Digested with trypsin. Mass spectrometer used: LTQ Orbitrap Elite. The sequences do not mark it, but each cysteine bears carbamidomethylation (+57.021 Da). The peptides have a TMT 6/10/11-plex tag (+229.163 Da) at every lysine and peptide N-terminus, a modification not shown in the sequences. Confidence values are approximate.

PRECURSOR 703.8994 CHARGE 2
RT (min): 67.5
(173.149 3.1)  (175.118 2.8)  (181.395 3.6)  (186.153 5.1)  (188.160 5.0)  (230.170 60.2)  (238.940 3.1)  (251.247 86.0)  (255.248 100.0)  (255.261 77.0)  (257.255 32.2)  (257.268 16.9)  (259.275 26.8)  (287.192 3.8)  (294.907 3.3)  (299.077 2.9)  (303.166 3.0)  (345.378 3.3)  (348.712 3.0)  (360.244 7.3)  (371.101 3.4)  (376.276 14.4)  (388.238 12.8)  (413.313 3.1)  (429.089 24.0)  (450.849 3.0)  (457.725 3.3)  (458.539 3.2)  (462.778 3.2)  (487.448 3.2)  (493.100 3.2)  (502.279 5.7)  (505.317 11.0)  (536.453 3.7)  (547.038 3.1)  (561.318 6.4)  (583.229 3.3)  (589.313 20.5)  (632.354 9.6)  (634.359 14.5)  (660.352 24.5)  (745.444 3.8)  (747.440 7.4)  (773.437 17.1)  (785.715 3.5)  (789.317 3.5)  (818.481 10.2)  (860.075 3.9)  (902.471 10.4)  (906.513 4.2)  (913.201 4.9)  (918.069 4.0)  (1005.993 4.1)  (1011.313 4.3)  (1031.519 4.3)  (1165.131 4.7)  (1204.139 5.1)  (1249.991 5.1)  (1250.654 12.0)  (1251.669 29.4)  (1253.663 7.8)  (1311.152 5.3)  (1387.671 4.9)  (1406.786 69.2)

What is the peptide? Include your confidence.
GTNSALEEK
Posterior probability: 0.99

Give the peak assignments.
230.170: cleaved tag
287.192: b1
360.244: a2
376.276: y1
388.238: b2
502.279: b3
505.317: y2
561.318: a4
589.313: b4
632.354: a5
634.359: y3
660.352: b5
745.444: a6
747.440: y4
773.437: b6
818.481: y5
902.471: b7
1031.519: b8
1406.786: precursor

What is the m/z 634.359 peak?
The annotation at m/z 634.359 is y3, which stands for the last 3 residues (EEK), charge 1+.

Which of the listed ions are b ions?
b1, b2, b3, b4, b5, b6, b7 and b8.

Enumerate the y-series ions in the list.
y1, y2, y3, y4 and y5.

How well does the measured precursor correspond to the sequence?
m/z calculated: 703.8982. Resulting error: +1.7 ppm.